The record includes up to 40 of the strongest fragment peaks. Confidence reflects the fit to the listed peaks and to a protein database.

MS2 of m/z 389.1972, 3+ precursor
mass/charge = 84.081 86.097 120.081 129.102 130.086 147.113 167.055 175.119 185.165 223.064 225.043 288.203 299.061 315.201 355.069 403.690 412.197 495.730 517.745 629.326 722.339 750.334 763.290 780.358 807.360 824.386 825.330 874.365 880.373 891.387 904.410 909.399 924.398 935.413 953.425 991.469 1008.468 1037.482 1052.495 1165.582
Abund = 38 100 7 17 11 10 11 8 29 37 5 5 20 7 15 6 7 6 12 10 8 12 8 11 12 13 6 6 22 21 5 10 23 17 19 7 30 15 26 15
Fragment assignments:
- 147.113: y(1) +K
- 315.201: y(3) +PA
- 824.386: y(8)
- 953.425: y(9) +E
- 1052.495: y(10) +V
- 750.334: b(7)
- 129.102: y(1)-H2O
- 130.086: y(1)-NH3
- 807.360: y(8)-NH3
- 403.690: y(8)-H2O²⁺
- 935.413: y(9)-H2O
- 517.745: y(10)-H2O²⁺
- 185.165: a(2)
- 722.339: a(7)
- 1165.582: prec
- 84.081: imm(K-NH3)
- 86.097: imm(L/I)
Candidate peptides:
* LVELGAETPAK plus a calcium ion in place of two protons (+37.947 Da), site not determined, 90%
Precursor neutral mass: 1164.570 Da

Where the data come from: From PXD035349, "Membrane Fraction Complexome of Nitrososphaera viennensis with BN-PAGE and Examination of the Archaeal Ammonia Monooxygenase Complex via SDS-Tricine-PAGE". Organism(s): Nitrososphaera viennensis EN76. Membrane fractions were isolated by ultracentrifugation, solubilised with DDM and separated by 3-12% BN-PAGE or 15% SDS-Tricine-PAGE. Gel bands were reduced, alkylated and digested with trypsin, chymotrypsin or GluC, then desalted on C18 StageTips. Analysis by nanoLC-MS/MS on a Q Exactive HF-X with HCD. Sample conditions: strain: EN76; material: membrane fraction; medium: freshwater medium with ammonium chloride and pyruvate; setting: continuous bioreactor culture; extract: n-dodecyl-beta-D-maltoside solubilised membrane proteins, gel bands. Peptides were generated by digestion with trypsin. Fragment peaks have been charge-reduced to 1+ wherever their charge could be determined.